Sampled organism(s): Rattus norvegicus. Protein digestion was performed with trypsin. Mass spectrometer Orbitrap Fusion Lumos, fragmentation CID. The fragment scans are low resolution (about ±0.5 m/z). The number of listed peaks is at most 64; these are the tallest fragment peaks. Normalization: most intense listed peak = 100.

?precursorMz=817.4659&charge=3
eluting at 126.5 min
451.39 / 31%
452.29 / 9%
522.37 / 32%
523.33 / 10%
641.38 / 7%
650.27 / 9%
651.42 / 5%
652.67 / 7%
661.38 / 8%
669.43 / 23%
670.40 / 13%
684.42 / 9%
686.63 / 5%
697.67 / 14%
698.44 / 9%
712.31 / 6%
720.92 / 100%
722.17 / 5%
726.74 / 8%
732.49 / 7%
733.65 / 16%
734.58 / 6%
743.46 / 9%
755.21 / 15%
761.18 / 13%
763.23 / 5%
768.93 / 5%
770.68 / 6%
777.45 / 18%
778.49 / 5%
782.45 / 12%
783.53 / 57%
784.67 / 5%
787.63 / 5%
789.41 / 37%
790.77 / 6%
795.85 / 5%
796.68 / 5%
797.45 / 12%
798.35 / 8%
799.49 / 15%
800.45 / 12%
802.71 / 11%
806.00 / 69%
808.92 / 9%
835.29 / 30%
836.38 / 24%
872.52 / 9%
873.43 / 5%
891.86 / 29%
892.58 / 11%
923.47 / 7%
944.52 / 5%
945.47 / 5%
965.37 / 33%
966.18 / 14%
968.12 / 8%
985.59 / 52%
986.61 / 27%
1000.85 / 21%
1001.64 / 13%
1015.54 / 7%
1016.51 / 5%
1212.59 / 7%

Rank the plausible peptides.
(tmtpro)-NPNLEIPDTLQELFAK(tmtpro)
Match confidence: very high

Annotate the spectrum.
b6 at 985.59, b14(2+) at 965.37, y2 at 522.37, y1 at 451.39, b12(2+) at 835.29, b6 isotope at 986.61, y3 at 669.43, b15(2+) at 1000.85, y10(2+) at 733.65, y4 at 782.45, y2 isotope at 523.33, b4 at 743.46, b5 at 872.52, y1 isotope at 452.29, y14(2+) at 968.12, b11(2+) at 770.68, b5 isotope at 873.43

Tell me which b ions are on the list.
b4, b5, b6, b11, b12, b14 and b15.

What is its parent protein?
General transcription factor 3C polypeptide 1 (Gtf3c1, Q63505), residues 1377 to 1392.